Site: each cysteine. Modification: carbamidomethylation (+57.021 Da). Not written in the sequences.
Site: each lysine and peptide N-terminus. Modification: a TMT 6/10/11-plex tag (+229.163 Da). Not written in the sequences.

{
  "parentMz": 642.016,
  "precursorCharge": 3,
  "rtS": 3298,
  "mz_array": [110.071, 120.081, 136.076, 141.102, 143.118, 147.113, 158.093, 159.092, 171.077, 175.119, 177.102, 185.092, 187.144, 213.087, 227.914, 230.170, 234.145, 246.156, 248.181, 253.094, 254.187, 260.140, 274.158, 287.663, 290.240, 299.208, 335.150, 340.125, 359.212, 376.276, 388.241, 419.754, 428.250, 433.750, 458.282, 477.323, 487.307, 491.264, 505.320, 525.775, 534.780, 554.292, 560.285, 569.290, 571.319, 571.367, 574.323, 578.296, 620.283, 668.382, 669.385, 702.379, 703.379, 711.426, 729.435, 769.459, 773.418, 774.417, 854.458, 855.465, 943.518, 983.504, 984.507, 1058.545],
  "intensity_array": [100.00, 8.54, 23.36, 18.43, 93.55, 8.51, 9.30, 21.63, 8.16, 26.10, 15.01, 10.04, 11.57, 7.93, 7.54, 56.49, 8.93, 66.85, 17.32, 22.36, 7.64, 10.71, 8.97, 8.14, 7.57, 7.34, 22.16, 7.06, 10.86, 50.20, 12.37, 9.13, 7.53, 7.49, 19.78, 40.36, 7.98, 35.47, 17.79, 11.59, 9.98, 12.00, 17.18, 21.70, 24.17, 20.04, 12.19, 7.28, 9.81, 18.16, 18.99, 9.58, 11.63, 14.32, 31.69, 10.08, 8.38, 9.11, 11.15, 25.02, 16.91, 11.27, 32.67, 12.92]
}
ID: EVLASHDSSVVPLDAR
Conf.: secure, 99%
PTMs: only the fixed ones
Chemical formula: C80[13C]4H139N22[15N]O28
Calculated mass: 1923.0264 Da
Intensity explained: 44%
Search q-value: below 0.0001
Source protein: Conserved oligomeric Golgi complex subunit 6 (COG6, Q9Y2V7)
Protein positions: 451-466
Protein's organism: Homo sapiens
Precursor neutral mass: 1923.026 Da
Peak assignments: 110.071 (immonium H) | 246.156 (y2) | 230.170 (whole tag) | 491.264 (b7^2) | 729.435 (b5) | 175.119 (y1) | 571.319 (y5) | 569.290 (b9-18^2) | 571.367 (b3) | 458.282 (b2) | 943.518 (y9) | 711.426 (b5-18) | 1058.545 (y10) | 554.292 (y5-17) | 525.775 (b8-18^2) | 359.212 (b1) | 769.459 (y7) | 534.780 (b8^2) | 158.093 (y1-17) | 774.417 (y15-18^2) | 433.750 (b6^2) | 578.296 (b9^2) | 340.125 (internal-SHD)

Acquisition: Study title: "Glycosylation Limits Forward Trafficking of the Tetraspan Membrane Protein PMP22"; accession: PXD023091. The sample analysed here came from Homo sapiens. Recorded for this sample: strain: HEK293; material: cell lysate; treatment: anti-myc co-immunoprecipitation (PMP22 bait); extract: anti-myc immunoprecipitate; method: TMT 6-plex, MudPIT LC-MS/MS. The proteins had been digested by trypsin. Precursor fragmentation: HCD.